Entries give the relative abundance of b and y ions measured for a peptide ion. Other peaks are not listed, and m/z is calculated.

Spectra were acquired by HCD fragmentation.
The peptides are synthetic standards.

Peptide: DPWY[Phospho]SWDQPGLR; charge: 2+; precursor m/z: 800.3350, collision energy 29
175.119; 120 <y1>
213.087; 220 <b2>
288.203; 10 <y2>
345.224; 60 <y3>
399.166; 360 <b3>
442.277; 920 <y4>
570.336; 470 <y5>
642.196; 340 <b4>
685.363; 300 <y6>
694.295; 240 <y10++>
729.228; 140 <b5>
742.822; 290 <y11++>
871.442; 270 <y7>
915.307; 70 <b6>
958.474; 1000 <y8>
1030.334; 90 <b7>
1158.393; 90 <b8>
1201.504; 610 <y9>
1387.583; 220 <y10>
1425.551; 10 <b11>

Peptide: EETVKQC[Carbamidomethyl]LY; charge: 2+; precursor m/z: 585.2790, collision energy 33
182.081; 1000 <y1>
259.092; 300 <b2>
295.165; 240 <y2>
360.140; 110 <b3>
438.200; 20 <b7++>
455.196; 70 <y3>
459.209; 60 <b4>
583.254; 80 <y4>
587.304; 40 <b5>
711.349; 520 <y5>
715.362; 110 <b6>
810.418; 140 <y6>
875.393; 270 <b7>
911.466; 250 <y7>
988.477; 60 <b8>
1040.508; 20 <y8>

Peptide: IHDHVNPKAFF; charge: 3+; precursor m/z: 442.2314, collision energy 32
166.086; 1000 <y1>
251.150; 420 <b2>
252.122; 170 <b4++>
301.656; 60 <b5++>
305.173; 90 <y5++>
313.155; 280 <y2>
358.677; 220 <b6++>
366.177; 310 <b3>
407.204; 40 <b7++>
471.251; 90 <b8++>
480.259; 80 <y8++>
503.236; 690 <b4>
506.770; 160 <b9++>
512.287; 160 <y4>
537.772; 90 <y9++>
602.305; 150 <b5>
606.301; 190 <y10++>
609.340; 580 <y5>
716.347; 320 <b6>
723.382; 160 <y6>
813.400; 30 <b7>
822.451; 20 <y7>
959.510; 60 <y8>
1074.537; 20 <y9>

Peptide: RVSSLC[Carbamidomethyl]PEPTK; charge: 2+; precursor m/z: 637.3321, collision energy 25
147.113; 170 <y1>
248.160; 50 <y2>
345.213; 710 <y3>
352.181; 50 <b6++>
543.325; 70 <b5>
571.309; 150 <y5>
703.356; 320 <b6>
929.451; 1000 <b8>
1018.487; 30 <y9>
1117.556; 40 <y10>
1127.551; 160 <b10>

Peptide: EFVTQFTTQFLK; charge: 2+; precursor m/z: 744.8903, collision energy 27
147.113; 120 <y1>
260.197; 80 <y2>
277.118; 710 <b2>
376.187; 170 <b3>
407.265; 120 <y3>
477.234; 80 <b4>
506.777; 40 <y8++>
535.324; 90 <y4>
557.301; 90 <y9++>
605.293; 40 <b5>
606.835; 30 <y10++>
636.372; 170 <y5>
680.369; 10 <y11++>
737.419; 440 <y6>
752.361; 30 <b6>
884.488; 900 <y7>
1012.546; 420 <y8>
1113.594; 1000 <y9>
1212.662; 310 <y10>
1229.584; 10 <b10>

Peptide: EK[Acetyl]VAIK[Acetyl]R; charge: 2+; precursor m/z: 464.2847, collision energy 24
175.119; 50 <y1>
300.155; 230 <b2>
314.711; 30 <y5++>
345.224; 340 <y2>
399.224; 80 <b3>
399.763; 50 <y6++>
458.309; 340 <y3>
470.261; 20 <b4>
529.346; 1000 <y4>
628.414; 900 <y5>

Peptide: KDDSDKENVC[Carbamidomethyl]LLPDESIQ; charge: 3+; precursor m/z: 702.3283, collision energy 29
147.076; 1000 <y1>
244.129; 40 <b2>
260.160; 120 <y2>
359.156; 30 <b3>
446.188; 20 <b4>
561.215; 30 <b5>
596.251; 20 <b10++>
652.793; 110 <b11++>
688.315; 70 <y6>
689.310; 20 <b6>
709.335; 220 <b12++>
815.375; 80 <b14++>
879.896; 70 <b15++>
923.412; 160 <b16++>
931.428; 30 <y16++>
979.954; 50 <b17++>
988.941; 30 <y17++>
1031.464; 50 <b9>
1191.495; 20 <b10>
1304.579; 40 <b11>
1417.663; 110 <b12>

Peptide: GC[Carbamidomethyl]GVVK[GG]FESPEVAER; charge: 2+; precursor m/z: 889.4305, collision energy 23
175.119; 80 <y1>
218.059; 30 <b2>
275.081; 90 <b3>
304.162; 70 <y2>
374.149; 260 <b4>
375.199; 180 <y3>
473.218; 240 <b5>
474.267; 50 <y4>
653.325; 160 <y10++>
700.362; 390 <y6>
702.859; 370 <y11++>
715.356; 590 <b6>
752.394; 60 <y12++>
780.904; 280 <y13++>
787.394; 450 <y7>
860.920; 110 <y14++>
862.424; 270 <b7>
916.437; 450 <y8>
991.467; 290 <b8>
1063.505; 1000 <y9>
1078.499; 260 <b9>
1305.643; 680 <y10>
1403.662; 130 <b12>
1404.712; 380 <y11>
1603.742; 70 <b14>

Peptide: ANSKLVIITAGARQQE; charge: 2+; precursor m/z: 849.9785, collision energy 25
148.060; 30 <y1>
186.087; 30 <b2>
273.119; 60 <b3>
401.214; 120 <b4>
514.298; 500 <b5>
560.279; 120 <y4>
613.367; 630 <b6>
631.316; 90 <y5>
688.337; 420 <y6>
712.423; 70 <b14++>
713.922; 120 <y13++>
726.451; 390 <b7>
757.438; 180 <y14++>
759.374; 300 <y7>
776.452; 190 <b15++>
839.535; 290 <b8>
860.422; 640 <y8>
940.583; 110 <b9>
973.506; 820 <y9>
1011.620; 110 <b10>
1068.641; 50 <b11>
1086.590; 1000 <y10>
1139.678; 50 <b12>
1185.659; 640 <y11>
1295.779; 40 <b13>
1298.743; 390 <y12>

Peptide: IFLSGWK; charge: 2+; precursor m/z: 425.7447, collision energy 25
147.113; 20 <y1>
261.160; 290 <b2>
333.192; 20 <y2>
369.203; 20 <y6++>
374.244; 10 <b3>
390.214; 60 <y3>
477.246; 230 <y4>
590.330; 1000 <y5>
737.398; 640 <y6>

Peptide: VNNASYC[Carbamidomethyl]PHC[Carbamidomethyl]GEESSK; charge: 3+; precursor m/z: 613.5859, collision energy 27
147.113; 30 <y1>
214.119; 430 <b2>
234.145; 30 <y2>
321.177; 60 <y3>
328.162; 140 <b3>
399.199; 60 <b4>
450.219; 50 <y4>
467.190; 110 <y8++>
515.717; 200 <y9++>
595.732; 270 <y10++>
602.237; 330 <b10++>
636.284; 60 <y6>
677.264; 420 <y11++>
720.780; 1000 <y12++>
756.298; 620 <y13++>
796.314; 170 <y7>
813.320; 910 <y14++>
870.341; 370 <y15++>
933.373; 60 <y8>
1030.426; 470 <y9>
1190.457; 120 <y10>
1353.520; 40 <y11>
1440.552; 30 <y12>

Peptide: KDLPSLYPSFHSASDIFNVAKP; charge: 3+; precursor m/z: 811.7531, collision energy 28
116.071; 333 <y1>
244.129; 250 <b2>
244.166; 417 <y2>
315.203; 83 <y3>
357.213; 667 <b3>
643.332; 250 <b11++>
654.382; 83 <b6>
686.848; 83 <b12++>
716.865; 83 <y13++>
808.907; 250 <y15++>
817.445; 333 <b7>
823.396; 667 <b15++>
879.938; 583 <b16++>
953.473; 417 <b17++>
990.497; 83 <y18++>
1010.494; 1000 <b18++>
1039.023; 500 <y19++>
1060.028; 667 <b19++>
1061.563; 167 <y10>
1095.547; 750 <b20++>
1148.595; 333 <y11>
1153.079; 83 <y21++>

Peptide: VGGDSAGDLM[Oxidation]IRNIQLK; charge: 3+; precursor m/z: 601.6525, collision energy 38
147.113; 880 <y1>
157.097; 1000 <b2>
214.119; 240 <b3>
260.197; 840 <y2>
329.146; 180 <b4>
388.255; 220 <y3>
501.340; 90 <y4>
572.847; 260 <y9++>
615.382; 90 <y5>
630.361; 70 <y10++>
658.871; 470 <y11++>
694.390; 230 <y12++>
737.906; 220 <y13++>
771.484; 320 <y6>
795.419; 30 <y14++>
823.930; 60 <y15++>
852.441; 210 <y16++>
884.568; 240 <y7>
1031.603; 110 <y8>
1144.687; 110 <y9>
1259.714; 60 <y10>
1316.735; 220 <y11>